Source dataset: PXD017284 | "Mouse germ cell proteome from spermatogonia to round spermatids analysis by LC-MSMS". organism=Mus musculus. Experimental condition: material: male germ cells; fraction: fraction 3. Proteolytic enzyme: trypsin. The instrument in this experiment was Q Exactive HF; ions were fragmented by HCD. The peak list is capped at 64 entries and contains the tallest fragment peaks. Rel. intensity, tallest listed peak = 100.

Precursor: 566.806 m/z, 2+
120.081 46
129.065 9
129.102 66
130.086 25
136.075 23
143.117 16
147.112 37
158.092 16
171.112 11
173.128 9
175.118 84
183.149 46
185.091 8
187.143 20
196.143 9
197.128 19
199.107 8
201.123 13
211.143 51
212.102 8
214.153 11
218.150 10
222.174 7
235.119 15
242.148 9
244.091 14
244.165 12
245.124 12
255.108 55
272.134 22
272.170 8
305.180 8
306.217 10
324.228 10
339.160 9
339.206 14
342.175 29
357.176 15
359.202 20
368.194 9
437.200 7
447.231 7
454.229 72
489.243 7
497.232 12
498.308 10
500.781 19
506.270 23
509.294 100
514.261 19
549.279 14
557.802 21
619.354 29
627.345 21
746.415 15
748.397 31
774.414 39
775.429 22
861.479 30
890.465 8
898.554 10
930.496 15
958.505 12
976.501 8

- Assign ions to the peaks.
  {"175.118": "y1", "359.202": "y3", "506.270": "y4", "619.354": "y5", "748.397": "y6", "861.479": "y7", "509.294": "y8++", "272.134": "b2", "514.261": "b4", "627.345": "b5", "774.414": "b6", "158.092": "y1-NH3", "245.124": "y2-NH3", "342.175": "y3-NH3", "489.243": "y4-NH3", "500.781": "y8-NH3++", "255.108": "b2-NH3", "368.194": "b3-NH3", "497.232": "b4-NH3", "746.415": "a6", "557.802": "prec-H2O++", "185.091": "int(PS)", "120.081": "Imm-F"}

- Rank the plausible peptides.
  DRIEIFPSR (prob. 0.99)

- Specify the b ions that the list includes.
  b2, b4, b5 and b6.

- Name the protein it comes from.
  V-type proton ATPase subunit D (Atp6v1d, P57746), residues 5 to 13.